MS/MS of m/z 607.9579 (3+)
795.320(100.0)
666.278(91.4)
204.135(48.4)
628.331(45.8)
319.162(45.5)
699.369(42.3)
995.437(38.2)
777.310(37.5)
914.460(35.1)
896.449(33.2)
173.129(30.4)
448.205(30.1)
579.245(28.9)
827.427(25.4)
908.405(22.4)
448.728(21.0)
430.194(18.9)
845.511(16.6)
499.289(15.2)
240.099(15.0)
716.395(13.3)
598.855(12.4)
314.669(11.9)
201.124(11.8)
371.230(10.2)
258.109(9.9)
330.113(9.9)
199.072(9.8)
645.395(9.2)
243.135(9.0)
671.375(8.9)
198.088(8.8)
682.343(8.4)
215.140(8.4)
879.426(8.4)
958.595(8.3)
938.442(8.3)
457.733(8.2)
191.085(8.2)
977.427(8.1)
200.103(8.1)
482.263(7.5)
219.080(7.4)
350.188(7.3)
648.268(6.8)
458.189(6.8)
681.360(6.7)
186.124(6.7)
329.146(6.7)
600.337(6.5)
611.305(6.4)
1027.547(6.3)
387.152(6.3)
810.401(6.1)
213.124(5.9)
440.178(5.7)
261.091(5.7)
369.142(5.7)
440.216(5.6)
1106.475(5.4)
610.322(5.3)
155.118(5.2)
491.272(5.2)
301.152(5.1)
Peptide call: KIEQEAQSLESMEDGK (99%)
PTMs: none; Chemical formula: C74H124N20O31S; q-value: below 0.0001; Protein match: Myosin-9a isoform X1 (myh9a, A0A8M2BD16); Protein positions: 1376-1391; Organism: Danio rerio; Precursor neutral mass: 1820.852 Da; Residues the ladder does not order: K1-E3, G15-K16
Identified fragments:
795.320 y7
666.278 y6
204.135 y2
628.331 b5
319.162 y3
699.369 b6
995.437 y9
777.310 y7-H2O
914.460 b8
896.449 b8-H2O
173.129 SL-CO internal
448.205 y4
579.245 y5
827.427 b7
908.405 y8
448.728 b8-H2O++
430.194 y4-H2O
499.289 b4
240.099 EQ-H2O internal
314.669 b5++
201.124 SL internal
371.230 b3
258.109 EQ internal
243.135 IE internal
671.375 a6
682.343 b6-NH3
215.140 IE-CO internal
457.733 b8++
191.085 SM-CO internal
977.427 y9-H2O
200.103 AQ internal
482.263 b4-NH3
219.080 SM internal
350.188 b6++
648.268 y6-H2O
458.189 EQEA internal
681.360 b6-H2O
186.124 y2-H2O
329.146 QEA internal
600.337 a5
611.305 b5-NH3
1027.547 b9
387.152 EQE internal
810.401 b7-NH3
261.091 ME internal
369.142 EQE-H2O internal
1106.475 y10-NH3
610.322 b5-H2O
301.152 y3-H2O

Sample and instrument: The sample is from Danio rerio. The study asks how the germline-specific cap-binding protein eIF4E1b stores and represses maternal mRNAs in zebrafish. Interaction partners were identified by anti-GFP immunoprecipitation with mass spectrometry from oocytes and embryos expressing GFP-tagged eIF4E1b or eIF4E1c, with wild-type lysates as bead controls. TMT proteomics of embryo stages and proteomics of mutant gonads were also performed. The sample was digested using trypsin. Fragmentation: HCD.